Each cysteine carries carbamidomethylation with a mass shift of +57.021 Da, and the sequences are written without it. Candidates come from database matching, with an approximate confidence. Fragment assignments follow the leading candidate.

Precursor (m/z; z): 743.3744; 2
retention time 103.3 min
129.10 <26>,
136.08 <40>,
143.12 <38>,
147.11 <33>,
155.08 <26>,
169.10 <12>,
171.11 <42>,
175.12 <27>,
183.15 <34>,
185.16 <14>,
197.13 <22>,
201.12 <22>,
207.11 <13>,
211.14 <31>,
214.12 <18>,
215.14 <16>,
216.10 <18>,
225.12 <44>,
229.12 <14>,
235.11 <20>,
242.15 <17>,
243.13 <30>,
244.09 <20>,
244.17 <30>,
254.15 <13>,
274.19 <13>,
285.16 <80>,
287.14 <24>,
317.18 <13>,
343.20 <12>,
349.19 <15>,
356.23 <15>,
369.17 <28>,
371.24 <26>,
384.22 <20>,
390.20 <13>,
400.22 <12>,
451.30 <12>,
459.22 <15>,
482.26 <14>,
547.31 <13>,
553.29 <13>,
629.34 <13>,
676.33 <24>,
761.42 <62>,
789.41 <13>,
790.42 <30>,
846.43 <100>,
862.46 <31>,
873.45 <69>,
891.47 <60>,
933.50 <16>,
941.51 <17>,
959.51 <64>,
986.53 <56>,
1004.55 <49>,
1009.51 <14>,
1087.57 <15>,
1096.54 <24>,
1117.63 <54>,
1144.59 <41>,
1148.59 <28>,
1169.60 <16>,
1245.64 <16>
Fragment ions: 147.11 -> y1 +K, 349.19 -> y3 +AM, 1009.51 -> y10, 1096.54 -> y11 +S, 243.13 -> b2 +(ac)-SI, 390.20 -> b3 +F, 129.10 -> y1-H2O, 225.12 -> b2-H2O, 459.22 -> b4-H2O, 215.14 -> a2, 136.08 -> imm. Y
Best match: (ac)-SIFSYNGGAVVAMK
Estimated probability: 0.90
Modified residues: acetylation on the N-terminus; Theoretical neutral mass: 1484.7334 Da; Intensity explained: 15%; Bond coverage: 5 of 13; Order taken from the database: S1-I2, Y5-V11, A12-M13
Probable co-eluting peptide: AVNVPVVGGHSGVTIIPLISQATPSVSFPK (4+, m/z 743.67): 171.11 -> b2, 244.17 -> y2, 285.16 -> b3, 384.22 -> b4, 761.42 -> y7, 862.46 -> y8, 1148.59 -> y11

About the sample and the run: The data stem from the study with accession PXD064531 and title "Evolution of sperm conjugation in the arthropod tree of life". The sample: organism: Cuerna striata; material: spermatostyles (pooled from several males); extract: SDS-PAGE gel slice, in-gel tryptic digest; fraction: gel slice 4. Proteins were digested with trypsin. Mass spectrometer used: Orbitrap Fusion Lumos.